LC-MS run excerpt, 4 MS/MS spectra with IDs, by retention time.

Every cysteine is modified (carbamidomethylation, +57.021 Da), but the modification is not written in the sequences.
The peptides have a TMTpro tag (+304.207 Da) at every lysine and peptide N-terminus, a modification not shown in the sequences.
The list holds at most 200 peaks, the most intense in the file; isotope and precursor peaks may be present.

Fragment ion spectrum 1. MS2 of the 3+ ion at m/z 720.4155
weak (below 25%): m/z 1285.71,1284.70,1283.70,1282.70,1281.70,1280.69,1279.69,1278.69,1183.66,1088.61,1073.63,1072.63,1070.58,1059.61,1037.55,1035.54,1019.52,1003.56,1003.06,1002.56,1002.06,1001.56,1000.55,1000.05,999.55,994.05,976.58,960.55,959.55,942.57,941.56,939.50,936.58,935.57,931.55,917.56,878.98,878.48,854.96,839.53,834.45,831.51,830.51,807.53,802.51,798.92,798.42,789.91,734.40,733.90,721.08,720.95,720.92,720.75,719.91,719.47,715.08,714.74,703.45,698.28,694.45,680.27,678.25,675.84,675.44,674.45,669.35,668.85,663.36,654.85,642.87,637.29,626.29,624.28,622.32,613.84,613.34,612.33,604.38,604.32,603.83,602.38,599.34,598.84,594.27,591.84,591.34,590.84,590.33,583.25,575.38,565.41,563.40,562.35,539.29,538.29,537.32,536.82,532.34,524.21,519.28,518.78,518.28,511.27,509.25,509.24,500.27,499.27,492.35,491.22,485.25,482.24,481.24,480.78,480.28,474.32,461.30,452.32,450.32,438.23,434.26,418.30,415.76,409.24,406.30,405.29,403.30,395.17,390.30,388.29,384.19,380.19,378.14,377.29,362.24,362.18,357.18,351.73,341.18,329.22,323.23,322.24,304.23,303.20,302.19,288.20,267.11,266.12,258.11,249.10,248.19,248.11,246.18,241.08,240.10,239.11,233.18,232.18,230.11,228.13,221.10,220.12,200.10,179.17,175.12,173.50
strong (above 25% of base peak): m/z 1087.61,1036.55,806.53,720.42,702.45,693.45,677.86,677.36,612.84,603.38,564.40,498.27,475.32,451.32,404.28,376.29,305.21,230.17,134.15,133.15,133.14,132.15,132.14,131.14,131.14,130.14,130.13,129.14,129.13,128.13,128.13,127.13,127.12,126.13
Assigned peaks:
| m/z | ion |
|---|---|
| 126.13 | reporter |
| 127.12 | reporter |
| 127.13 | reporter |
| 128.13 | reporter |
| 128.13 | reporter |
| 129.13 | reporter |
| 129.14 | reporter |
| 130.13 | reporter |
| 130.14 | reporter |
| 131.14 | reporter |
| 131.14 | reporter |
| 132.14 | reporter |
| 132.15 | reporter |
| 133.14 | reporter |
| 133.15 | reporter |
| 134.15 | reporter |
| 200.10 | internal-AQ |
| 228.13 | internal-QV |
| 230.11 | internal-QE-CO |
| 239.11 | internal-HE-CO |
| 240.10 | internal-QE-H2O |
| 249.10 | internal-HE-H2O |
| 258.11 | internal-QE |
| 266.12 | internal-QH |
| 267.11 | internal-HE |
| 305.21 | tag ion |
| 357.18 | internal-VQE |
| 362.18 | internal-HEL-H2O |
| 376.29 | a1 |
| 377.29 | a1 isotope |
| 380.19 | internal-HEL |
| 395.17 | internal-EQH |
| 404.28 | b1 |
| 405.29 | b1 isotope |
| 451.32 | y1 |
| 452.32 | y1 isotope |
| 475.32 | b2 |
| 509.24 | internal-HELE |
| 524.21 | internal-EQHE |
| 536.82 | y6++ |
| 537.32 | y6++ isotope |
| 564.40 | y2 |
| 565.41 | y2 isotope |
| 575.38 | a3 |
| 603.38 | b3 |
| 603.83 | b8-H2O++ |
| 604.32 | b8-NH3++ |
| 604.38 | b3 isotope |
| 612.84 | b8++ |
| 613.34 | b8++ isotope |
| 613.84 | b8++ 2nd isotope |
| 668.85 | b9-NH3++ |
| 669.35 | b9-NH3++ isotope |
| 674.45 | a4 |
| 675.44 | y3-H2O |
| 677.36 | b9++ |
| 677.86 | b9++ isotope |
| 693.45 | y3 |
| 694.45 | y3 isotope |
| 702.45 | b4 |
| 703.45 | b4 isotope |
| 714.74 | parent-NH3+++ |
| 715.08 | parent-NH3+++ isotope |
| 720.42 | parent+++ |
| 720.75 | parent+++ isotope |
| 721.08 | parent+++ 2nd isotope |
| 733.90 | b10++ |
| 734.40 | b10++ isotope |
| 789.91 | b11-NH3++ |
| 798.42 | b11++ |
| 798.92 | b11++ isotope |
| 802.51 | a5 |
| 806.53 | y4 |
| 807.53 | y4 isotope |
| 830.51 | b5 |
| 831.51 | b5 isotope |
| 834.45 | y11-NH3++ |
| 854.96 | b12++ |
| 878.48 | y12++ |
| 878.98 | y12++ isotope |
| 917.56 | y5-H2O |
| 931.55 | a6 |
| 935.57 | y5 |
| 936.58 | y5 isotope |
| 959.55 | b6 |
| 960.55 | b6 isotope |
| 1059.61 | a7 |
| 1070.58 | b7-NH3 |
| 1072.63 | y6 |
| 1073.63 | y6 isotope |
| 1087.61 | b7 |
| 1088.61 | b7 isotope |
| 1183.66 | y7-NH3 |
Putative IDs:
  VAQVQEQHELEIK - high
Bonds covered: 12 of 12; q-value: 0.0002

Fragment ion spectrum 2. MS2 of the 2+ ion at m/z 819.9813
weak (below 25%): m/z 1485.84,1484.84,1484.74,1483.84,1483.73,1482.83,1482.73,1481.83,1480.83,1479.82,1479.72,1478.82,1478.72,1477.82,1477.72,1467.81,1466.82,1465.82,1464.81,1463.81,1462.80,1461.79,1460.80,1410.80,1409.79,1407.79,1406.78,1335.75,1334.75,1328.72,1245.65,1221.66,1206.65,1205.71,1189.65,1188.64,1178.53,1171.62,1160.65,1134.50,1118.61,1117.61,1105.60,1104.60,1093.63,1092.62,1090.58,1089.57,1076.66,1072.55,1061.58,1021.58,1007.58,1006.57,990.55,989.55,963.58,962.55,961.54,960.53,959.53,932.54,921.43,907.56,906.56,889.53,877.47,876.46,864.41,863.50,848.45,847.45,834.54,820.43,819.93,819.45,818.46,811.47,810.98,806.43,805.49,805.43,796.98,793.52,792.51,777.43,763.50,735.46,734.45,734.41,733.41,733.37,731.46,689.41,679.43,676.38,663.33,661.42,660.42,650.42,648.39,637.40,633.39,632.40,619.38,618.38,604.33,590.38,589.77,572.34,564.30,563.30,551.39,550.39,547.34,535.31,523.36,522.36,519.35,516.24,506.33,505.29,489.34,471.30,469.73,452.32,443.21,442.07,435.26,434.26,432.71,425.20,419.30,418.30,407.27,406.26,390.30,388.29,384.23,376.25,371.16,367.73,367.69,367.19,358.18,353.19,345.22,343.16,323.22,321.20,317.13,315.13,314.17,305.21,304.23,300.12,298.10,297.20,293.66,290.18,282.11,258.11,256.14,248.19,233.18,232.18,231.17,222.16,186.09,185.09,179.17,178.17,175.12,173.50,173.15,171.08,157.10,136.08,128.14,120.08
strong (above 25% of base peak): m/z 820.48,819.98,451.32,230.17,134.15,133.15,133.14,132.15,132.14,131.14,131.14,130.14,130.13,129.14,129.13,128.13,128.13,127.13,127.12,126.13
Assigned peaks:
| m/z | ion |
|---|---|
| 126.13 | reporter |
| 127.12 | reporter |
| 127.13 | reporter |
| 128.13 | reporter |
| 128.13 | reporter |
| 128.14 | reporter |
| 129.13 | reporter |
| 129.14 | reporter |
| 130.13 | reporter |
| 130.14 | reporter |
| 131.14 | reporter |
| 131.14 | reporter |
| 132.14 | reporter |
| 132.15 | reporter |
| 133.14 | reporter |
| 133.15 | reporter |
| 134.15 | reporter |
| 305.21 | tag ion |
| 314.17 | internal-LEA |
| 406.26 | a1 |
| 407.27 | a1 isotope |
| 434.26 | b1 |
| 435.26 | b1 isotope |
| 443.21 | internal-ELEA |
| 451.32 | y1 |
| 452.32 | y1 isotope |
| 522.36 | y2 |
| 523.36 | y2 isotope |
| 535.31 | a2 |
| 563.30 | b2 |
| 564.30 | b2 isotope |
| 632.40 | y3-H2O |
| 633.39 | y3-NH3 |
| 648.39 | a3 |
| 650.42 | y3 |
| 676.38 | b3 |
| 763.50 | y4 |
| 777.43 | a4 |
| 805.43 | b4 |
| 806.43 | b4 isotope |
| 810.98 | parent-H2O++ |
| 811.47 | parent-H2O++ isotope |
| 819.98 | parent++ |
| 820.48 | parent++ isotope |
| 834.54 | y5 |
| 876.46 | b5 |
| 877.47 | b5 isotope |
| 963.58 | y6 |
| 989.55 | b6 |
| 990.55 | b6 isotope |
| 1076.66 | y7 |
| 1117.61 | b7 |
| 1118.61 | b7 isotope |
| 1160.65 | a8 |
| 1171.62 | b8-NH3 |
| 1188.64 | b8 |
| 1189.65 | b8 isotope |
| 1205.71 | y8 |
Putative IDs:
  EELEALQAK - high
Bonds covered: 8 of 8; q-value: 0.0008

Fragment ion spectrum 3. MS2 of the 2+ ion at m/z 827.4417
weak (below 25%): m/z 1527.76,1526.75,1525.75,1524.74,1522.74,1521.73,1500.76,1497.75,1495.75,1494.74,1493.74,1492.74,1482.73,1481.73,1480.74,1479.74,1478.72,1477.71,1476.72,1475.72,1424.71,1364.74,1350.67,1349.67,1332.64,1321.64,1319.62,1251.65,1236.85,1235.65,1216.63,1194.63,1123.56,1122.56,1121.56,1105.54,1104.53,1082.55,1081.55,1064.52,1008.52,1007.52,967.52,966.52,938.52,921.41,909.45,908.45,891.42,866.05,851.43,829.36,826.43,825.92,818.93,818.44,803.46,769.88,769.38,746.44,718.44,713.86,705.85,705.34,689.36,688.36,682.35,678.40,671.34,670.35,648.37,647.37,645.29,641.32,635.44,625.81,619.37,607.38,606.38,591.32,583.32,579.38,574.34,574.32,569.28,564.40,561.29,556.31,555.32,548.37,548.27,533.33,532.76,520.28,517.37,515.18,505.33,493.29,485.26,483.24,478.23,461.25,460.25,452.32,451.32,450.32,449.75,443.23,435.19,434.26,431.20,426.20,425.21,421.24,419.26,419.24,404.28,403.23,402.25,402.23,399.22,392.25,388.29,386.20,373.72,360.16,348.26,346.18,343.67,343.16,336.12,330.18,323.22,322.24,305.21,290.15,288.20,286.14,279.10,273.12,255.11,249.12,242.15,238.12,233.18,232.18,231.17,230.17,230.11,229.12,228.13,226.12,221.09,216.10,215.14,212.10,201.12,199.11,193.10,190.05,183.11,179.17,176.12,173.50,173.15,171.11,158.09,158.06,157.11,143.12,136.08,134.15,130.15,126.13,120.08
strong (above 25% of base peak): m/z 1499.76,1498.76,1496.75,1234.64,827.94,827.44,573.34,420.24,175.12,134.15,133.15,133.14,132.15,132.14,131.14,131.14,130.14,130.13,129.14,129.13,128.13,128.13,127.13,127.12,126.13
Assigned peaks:
| m/z | ion |
|---|---|
| 126.13 | reporter |
| 126.13 | reporter |
| 127.12 | reporter |
| 127.13 | reporter |
| 128.13 | reporter |
| 128.13 | reporter |
| 129.13 | reporter |
| 129.14 | reporter |
| 130.13 | reporter |
| 130.14 | reporter |
| 130.15 | reporter |
| 131.14 | reporter |
| 131.14 | reporter |
| 132.14 | reporter |
| 132.15 | reporter |
| 133.14 | reporter |
| 133.15 | reporter |
| 134.15 | reporter |
| 134.15 | reporter |
| 136.08 | imm(Y) |
| 143.12 | internal-IG-CO |
| 157.11 | y1-H2O |
| 158.09 | y1-NH3 |
| 171.11 | internal-IG |
| 175.12 | y1 |
| 176.12 | y1 isotope |
| 193.10 | internal-GY-CO |
| 201.12 | internal-DI-CO |
| 221.09 | internal-GY |
| 228.13 | internal-LN |
| 229.12 | internal-DI |
| 273.12 | y2-NH3 |
| 279.10 | internal-YD |
| 286.14 | internal-DIG |
| 290.15 | y2 |
| 305.21 | tag ion |
| 336.12 | internal-GYD |
| 386.20 | y3-NH3 |
| 392.25 | a1 |
| 399.22 | internal-DIGL |
| 403.23 | y3 |
| 420.24 | b1 |
| 421.24 | b1 isotope |
| 435.19 | internal-VGYD |
| 443.23 | y4-NH3 |
| 460.25 | y4 |
| 461.25 | y4 isotope |
| 505.33 | a2 |
| 533.33 | b2 |
| 555.32 | y5-H2O |
| 556.31 | y5-NH3 |
| 561.29 | y10++ |
| 573.34 | y5 |
| 574.34 | y5 isotope |
| 619.37 | a3 |
| 647.37 | b3 |
| 648.37 | b3 isotope |
| 670.35 | y6-H2O |
| 671.34 | y6-NH3 |
| 688.36 | y6 |
| 689.36 | y6 isotope |
| 718.44 | a4 |
| 746.44 | b4 |
| 803.46 | b5 |
| 818.44 | parent-H2O++ |
| 818.93 | parent-NH3++ |
| 827.44 | parent++ |
| 827.94 | parent++ isotope |
| 851.43 | y7 |
| 891.42 | y8-NH3 |
| 908.45 | y8 |
| 909.45 | y8 isotope |
| 938.52 | a6 |
| 966.52 | b6 |
| 967.52 | b6 isotope |
| 1007.52 | y9 |
| 1008.52 | y9 isotope |
| 1064.52 | b7-NH3 |
| 1081.55 | b7 |
| 1082.55 | b7 isotope |
| 1104.53 | y10-NH3 |
| 1105.54 | y10-NH3 isotope |
| 1121.56 | y10 |
| 1122.56 | y10 isotope |
| 1123.56 | y10 2nd isotope |
| 1194.63 | b8 |
| 1216.63 | y11-H2O |
| 1234.64 | y11 |
| 1235.65 | y11 isotope |
| 1251.65 | b9 |
| 1364.74 | b10 |
Putative IDs:
  DLNVGYDIGLDR - high
Bonds covered: 11 of 11; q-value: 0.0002

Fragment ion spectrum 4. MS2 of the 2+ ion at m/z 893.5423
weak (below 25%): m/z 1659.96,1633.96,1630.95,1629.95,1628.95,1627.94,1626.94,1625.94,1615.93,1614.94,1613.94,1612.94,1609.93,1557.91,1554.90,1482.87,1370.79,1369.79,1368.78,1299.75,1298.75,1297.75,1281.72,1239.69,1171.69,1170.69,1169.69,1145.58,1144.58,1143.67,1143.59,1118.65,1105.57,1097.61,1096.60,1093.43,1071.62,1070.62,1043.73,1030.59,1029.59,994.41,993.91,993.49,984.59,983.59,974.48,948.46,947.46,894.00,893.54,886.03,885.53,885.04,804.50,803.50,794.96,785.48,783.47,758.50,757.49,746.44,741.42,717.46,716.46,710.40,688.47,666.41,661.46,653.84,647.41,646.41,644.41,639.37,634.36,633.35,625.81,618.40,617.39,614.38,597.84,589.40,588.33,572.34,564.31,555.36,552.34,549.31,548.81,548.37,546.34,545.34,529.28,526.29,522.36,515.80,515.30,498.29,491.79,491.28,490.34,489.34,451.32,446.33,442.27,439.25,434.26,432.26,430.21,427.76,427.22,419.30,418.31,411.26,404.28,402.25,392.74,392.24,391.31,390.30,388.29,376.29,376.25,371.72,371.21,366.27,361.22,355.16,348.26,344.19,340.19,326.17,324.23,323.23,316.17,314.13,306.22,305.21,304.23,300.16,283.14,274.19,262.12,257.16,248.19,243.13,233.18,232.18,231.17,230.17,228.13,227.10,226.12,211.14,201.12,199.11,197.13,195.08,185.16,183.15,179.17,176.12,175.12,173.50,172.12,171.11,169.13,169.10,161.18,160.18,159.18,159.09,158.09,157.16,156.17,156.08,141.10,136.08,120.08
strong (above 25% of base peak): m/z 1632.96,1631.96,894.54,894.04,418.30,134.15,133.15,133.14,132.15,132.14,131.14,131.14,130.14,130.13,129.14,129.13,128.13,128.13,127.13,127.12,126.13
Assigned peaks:
| m/z | ion |
|---|---|
| 126.13 | reporter |
| 127.12 | reporter |
| 127.13 | reporter |
| 128.13 | reporter |
| 128.13 | reporter |
| 129.13 | reporter |
| 129.14 | reporter |
| 130.13 | reporter |
| 130.14 | reporter |
| 131.14 | reporter |
| 131.14 | reporter |
| 132.14 | reporter |
| 132.15 | reporter |
| 133.14 | reporter |
| 133.15 | reporter |
| 134.15 | reporter |
| 158.09 | y1-NH3 |
| 175.12 | y1 |
| 176.12 | y1 isotope |
| 257.16 | y2-NH3 |
| 274.19 | y2 |
| 305.21 | tag ion |
| 306.22 | tag ion isotope |
| 314.13 | internal-SPE |
| 340.19 | internal-PEL |
| 344.19 | y3-NH3 |
| 361.22 | y3 |
| 390.30 | a1 |
| 391.31 | a1 isotope |
| 418.30 | b1 |
| 419.30 | b1 isotope |
| 427.22 | internal-SPEL |
| 432.26 | y4 |
| 439.25 | internal-PELV |
| 489.34 | b2 |
| 490.34 | b2 isotope |
| 545.34 | y5 |
| 546.34 | y5 isotope |
| 552.34 | internal-PELVL |
| 589.40 | a3 |
| 617.39 | b3 |
| 618.40 | b3 isotope |
| 644.41 | y6 |
| 688.47 | a4 |
| 716.46 | b4 |
| 717.46 | b4 isotope |
| 757.49 | y7 |
| 758.50 | y7 isotope |
| 785.48 | b5-H2O |
| 803.50 | b5 |
| 804.50 | b5 isotope |
| 893.54 | parent++ |
| 983.59 | y9 |
| 1029.59 | b7 |
| 1030.59 | b7 isotope |
| 1070.62 | y10 |
| 1169.69 | y11 |
| 1297.75 | y12 |
| 1368.78 | y13 |
Putative IDs:
  LAQVSPELVLASVR - high
Bonds covered: 12 of 13; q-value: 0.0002

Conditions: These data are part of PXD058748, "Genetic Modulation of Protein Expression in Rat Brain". Organism of origin: Rattus norvegicus. Experimental condition: material: whole brain. Proteolytic enzyme: trypsin. Spectra were acquired by HCD fragmentation; the instrument was Orbitrap Fusion.